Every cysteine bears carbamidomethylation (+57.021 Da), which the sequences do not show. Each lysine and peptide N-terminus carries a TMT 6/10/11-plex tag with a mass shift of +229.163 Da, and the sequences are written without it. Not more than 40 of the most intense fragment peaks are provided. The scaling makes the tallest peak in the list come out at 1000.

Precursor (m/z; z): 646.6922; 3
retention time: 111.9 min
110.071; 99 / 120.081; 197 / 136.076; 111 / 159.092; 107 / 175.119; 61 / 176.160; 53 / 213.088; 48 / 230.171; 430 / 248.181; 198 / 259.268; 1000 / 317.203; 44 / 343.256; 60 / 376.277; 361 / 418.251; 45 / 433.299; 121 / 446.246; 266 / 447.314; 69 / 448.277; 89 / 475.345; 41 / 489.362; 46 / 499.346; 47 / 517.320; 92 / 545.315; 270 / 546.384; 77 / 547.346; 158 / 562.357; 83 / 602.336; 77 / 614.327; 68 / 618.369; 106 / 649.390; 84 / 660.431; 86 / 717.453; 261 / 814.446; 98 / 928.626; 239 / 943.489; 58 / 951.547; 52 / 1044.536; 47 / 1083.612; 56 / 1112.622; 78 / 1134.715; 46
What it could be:
#1 FAVLGLTESLM(ox)QEVR, probability 90%
Modifications: oxidation on M11
Chemical formula: C83[13C]4H145N20[15N]O26S
Calculated mass: 1937.0495 Da
Cleavages seen: 5 of 14
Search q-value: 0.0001
Precursor neutral mass: 1937.055 Da
Residues the ladder does not order: F1-A2, L6-V14
Peak annotations: tag ion at 230.171 | b5 at 717.453 | F immonium at 120.081 | b3 at 547.346 | y7-CH4SO at 814.446 | b2 at 448.277 | b4 at 660.431 | y5-CH4SO at 614.327 | y1 at 175.119 | y8-CH4SO at 943.489 | y9-CH4SO at 1044.536

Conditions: This one is from Bacillus subtilis PY79. Recorded for this sample: strain: PY79; material: mature spores; extract: high pH reversed-phase peptide fraction; fraction: 6. The peptides come from proteins digested with trypsin. Data acquired on Orbitrap Fusion.